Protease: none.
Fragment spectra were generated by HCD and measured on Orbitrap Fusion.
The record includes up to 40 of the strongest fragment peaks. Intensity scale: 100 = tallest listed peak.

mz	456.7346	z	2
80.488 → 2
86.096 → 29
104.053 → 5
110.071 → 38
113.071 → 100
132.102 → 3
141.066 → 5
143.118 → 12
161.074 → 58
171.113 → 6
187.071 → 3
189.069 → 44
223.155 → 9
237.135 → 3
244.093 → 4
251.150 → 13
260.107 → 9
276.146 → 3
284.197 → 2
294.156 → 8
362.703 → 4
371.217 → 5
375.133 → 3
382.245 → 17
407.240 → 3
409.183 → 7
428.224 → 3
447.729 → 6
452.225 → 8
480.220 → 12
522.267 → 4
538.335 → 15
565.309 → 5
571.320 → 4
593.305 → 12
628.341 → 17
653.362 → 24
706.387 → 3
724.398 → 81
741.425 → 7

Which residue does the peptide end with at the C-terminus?
Leucine or isoleucine, written L/I.

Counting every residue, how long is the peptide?
It has 9 residues.

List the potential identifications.
GMADGVHLL
Probability: 99%

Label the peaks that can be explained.
y(1)+	132.102
y(3)+	382.245
y(5)+	538.335
y(6)+	653.362
y(7)+	724.398
y(7)++	362.703
y(8)++	428.224
b(2)+	189.069
b(3)+	260.107
b(4)+	375.133
y(7)-H2O+	706.387
a(2)+	161.074
precursor-H2O++	447.729
AD internal	187.071
HL-CO internal	223.155
VH internal	237.135
ADG internal	244.093
HL internal	251.150
GVH internal	294.156
GVHL internal	407.240
DGVH internal	409.183
L/I immonium	86.096
M immonium	104.053
H immonium	110.071